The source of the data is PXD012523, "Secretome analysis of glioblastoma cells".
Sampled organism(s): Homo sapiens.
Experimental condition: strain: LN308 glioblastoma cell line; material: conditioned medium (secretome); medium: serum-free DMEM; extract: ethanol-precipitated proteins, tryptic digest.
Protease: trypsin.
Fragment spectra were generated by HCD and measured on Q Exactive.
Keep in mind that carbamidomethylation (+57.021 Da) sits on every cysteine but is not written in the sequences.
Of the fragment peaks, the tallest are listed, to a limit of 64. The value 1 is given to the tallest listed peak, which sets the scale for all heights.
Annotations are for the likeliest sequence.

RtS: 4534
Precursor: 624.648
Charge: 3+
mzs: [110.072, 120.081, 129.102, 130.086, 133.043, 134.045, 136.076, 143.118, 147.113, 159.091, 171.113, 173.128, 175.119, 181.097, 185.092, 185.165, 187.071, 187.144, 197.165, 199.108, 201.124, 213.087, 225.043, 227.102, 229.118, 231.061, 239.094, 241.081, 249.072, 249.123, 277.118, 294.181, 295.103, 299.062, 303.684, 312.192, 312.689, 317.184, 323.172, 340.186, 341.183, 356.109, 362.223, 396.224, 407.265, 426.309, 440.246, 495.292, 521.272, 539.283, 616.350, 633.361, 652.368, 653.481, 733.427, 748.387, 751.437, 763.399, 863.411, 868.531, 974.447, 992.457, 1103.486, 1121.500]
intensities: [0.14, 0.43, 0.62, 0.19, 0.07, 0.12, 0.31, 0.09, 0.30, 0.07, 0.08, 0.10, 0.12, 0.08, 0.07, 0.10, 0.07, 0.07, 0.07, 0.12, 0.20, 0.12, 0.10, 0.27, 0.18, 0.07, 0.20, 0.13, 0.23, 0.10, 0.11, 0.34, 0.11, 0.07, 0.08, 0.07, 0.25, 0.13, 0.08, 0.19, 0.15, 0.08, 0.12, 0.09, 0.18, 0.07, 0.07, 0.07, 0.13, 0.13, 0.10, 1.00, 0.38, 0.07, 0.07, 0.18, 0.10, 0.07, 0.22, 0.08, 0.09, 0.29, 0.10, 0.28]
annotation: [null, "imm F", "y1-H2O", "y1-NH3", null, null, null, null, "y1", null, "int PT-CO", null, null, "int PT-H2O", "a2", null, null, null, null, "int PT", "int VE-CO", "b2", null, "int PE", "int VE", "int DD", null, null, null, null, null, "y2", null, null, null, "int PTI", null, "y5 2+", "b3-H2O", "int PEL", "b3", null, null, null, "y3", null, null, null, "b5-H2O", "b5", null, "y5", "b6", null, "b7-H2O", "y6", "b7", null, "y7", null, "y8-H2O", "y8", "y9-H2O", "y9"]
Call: [Delta:H(2)C(2)]-EGKPTIVEEDDPELFK, 90%
Intensity explained: 66%
Backbone bonds with an ion: 12 of 15
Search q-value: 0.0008
Protein: DnaJ homolog subfamily C member 8 (DNAJC8, O75937)
Position in protein: 144-159
Precursor neutral mass: 1870.922 Da
Residues whose order the peaks leave open: E1-G2, P4-T5, P12-E13